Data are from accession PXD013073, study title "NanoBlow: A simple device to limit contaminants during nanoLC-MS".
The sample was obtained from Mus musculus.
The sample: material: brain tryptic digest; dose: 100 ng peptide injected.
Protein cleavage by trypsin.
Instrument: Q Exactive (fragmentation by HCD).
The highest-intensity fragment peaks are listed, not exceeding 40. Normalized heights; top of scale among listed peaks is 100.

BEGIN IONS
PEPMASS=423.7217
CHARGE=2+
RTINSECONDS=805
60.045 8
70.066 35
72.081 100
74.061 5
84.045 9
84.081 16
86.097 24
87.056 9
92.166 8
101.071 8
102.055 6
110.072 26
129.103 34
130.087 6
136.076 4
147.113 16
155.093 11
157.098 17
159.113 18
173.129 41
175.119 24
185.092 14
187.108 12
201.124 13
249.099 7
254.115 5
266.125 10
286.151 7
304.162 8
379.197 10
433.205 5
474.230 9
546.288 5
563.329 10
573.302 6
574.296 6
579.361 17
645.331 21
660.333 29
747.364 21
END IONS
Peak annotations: 175.119 y1, 304.162 y2, 433.205 y3, 546.288 y4, 660.333 y5, 747.364 y6, 187.108 b2, 286.151 y2-18, 159.113 a2, 60.045 Imm-S, 72.081 Imm-V, 84.045 Imm-E-18, 86.097 Imm-L/I, 87.056 Imm-N, 102.055 Imm-E
Candidates:
- VSNLEER	firm
Intensity explained: 45%
Backbone bonds with an ion: 6 of 6
Source protein: Noelin (Olfm1, O88998)